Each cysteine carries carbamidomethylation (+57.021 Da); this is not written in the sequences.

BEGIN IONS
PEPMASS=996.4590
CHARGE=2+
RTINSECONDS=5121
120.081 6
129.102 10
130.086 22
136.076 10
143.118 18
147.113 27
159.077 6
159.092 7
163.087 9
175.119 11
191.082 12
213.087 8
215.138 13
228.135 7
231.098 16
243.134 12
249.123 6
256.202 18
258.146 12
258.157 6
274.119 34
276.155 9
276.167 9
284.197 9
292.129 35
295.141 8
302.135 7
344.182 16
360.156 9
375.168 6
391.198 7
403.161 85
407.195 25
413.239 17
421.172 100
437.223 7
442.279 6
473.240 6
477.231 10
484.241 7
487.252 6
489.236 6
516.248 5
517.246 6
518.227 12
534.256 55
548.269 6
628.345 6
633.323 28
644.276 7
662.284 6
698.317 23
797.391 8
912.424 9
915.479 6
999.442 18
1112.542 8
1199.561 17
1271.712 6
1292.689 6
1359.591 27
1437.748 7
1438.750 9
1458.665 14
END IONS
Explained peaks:
147.113 y1 +K
276.155 y2 +E
407.195 y3 +M
698.317 y5 +YQ
797.391 y6 +V
999.442 y8 +SD
1199.561 y10 +SL
1359.591 y11 +C
1458.665 y12 +V
191.082 b1 +[+43.0058]-F
292.129 b2 +T
421.172 b3 +E
534.256 b4 +L
633.323 b5 +V
129.102 y1-18
130.086 y1-17
258.146 y2-18
517.246 y4-18
518.227 y4-17
274.119 b2-18
403.161 b3-18
516.248 b4-18
163.087 a1
213.087 TE-18 internal
215.138 EL-28 internal
231.098 TE internal
243.134 EL internal
302.135 SDV internal
344.182 TEL internal
391.198 VYQ internal
120.081 Imm-F
136.076 Imm-Y
Match: [+43.0058]-FTELVCSLSDVYQMEK
Confidence in the match: 0.99
Monoisotopic mass: 1990.9016 Da; Matched intensity: 73%; Protein's organism: Homo sapiens; Observed mass: 1990.903 Da

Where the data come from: The sample under study is from Homo sapiens. The digesting enzyme was trypsin. Peptide fragmentation: HCD.